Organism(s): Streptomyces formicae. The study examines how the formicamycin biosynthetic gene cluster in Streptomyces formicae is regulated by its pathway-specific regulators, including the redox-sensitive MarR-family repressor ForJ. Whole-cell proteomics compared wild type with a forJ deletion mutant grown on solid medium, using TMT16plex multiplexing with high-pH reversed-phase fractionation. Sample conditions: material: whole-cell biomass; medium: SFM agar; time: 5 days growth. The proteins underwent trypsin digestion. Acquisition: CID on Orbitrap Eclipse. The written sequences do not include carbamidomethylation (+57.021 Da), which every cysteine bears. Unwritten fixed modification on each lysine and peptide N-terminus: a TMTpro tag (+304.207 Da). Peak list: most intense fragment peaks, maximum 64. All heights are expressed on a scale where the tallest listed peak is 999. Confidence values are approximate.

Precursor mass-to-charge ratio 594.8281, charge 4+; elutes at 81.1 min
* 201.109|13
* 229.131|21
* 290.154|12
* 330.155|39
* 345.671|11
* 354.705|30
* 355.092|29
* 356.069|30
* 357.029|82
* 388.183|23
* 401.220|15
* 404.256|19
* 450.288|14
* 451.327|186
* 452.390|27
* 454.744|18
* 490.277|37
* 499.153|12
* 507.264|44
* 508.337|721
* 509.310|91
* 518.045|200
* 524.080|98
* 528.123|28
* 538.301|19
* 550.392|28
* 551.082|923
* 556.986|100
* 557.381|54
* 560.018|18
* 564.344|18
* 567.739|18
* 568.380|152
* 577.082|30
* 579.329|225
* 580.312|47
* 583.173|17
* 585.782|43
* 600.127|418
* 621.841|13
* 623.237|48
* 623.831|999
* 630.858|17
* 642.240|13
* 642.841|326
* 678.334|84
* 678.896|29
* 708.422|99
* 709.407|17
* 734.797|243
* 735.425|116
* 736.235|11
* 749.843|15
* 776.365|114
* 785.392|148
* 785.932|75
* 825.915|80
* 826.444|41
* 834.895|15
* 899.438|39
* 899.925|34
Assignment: EHQEDLADLITVEAGK
Confidence: probable
Chemical formula: C91[13C]14H172N22[15N]4O35
Cleavages seen: 6 of 15
From protein: aldehyde dehydrogenase (NAD(+)) (KY5_7872c, A0A291QM19)
Position in protein: 91-106
Observed mass: 2375.283 Da
Explained peaks: y1 451.327 | y2 508.337 | y4 708.422 | y4^2 354.705 | y5^2 404.256 | b9^2 678.334 | b11^2 785.392 | b13^2 899.438 | b11-H2O^2 776.365 | b12-H2O^2 825.915 | b12-NH3^2 826.444 | b13^2 13C 899.925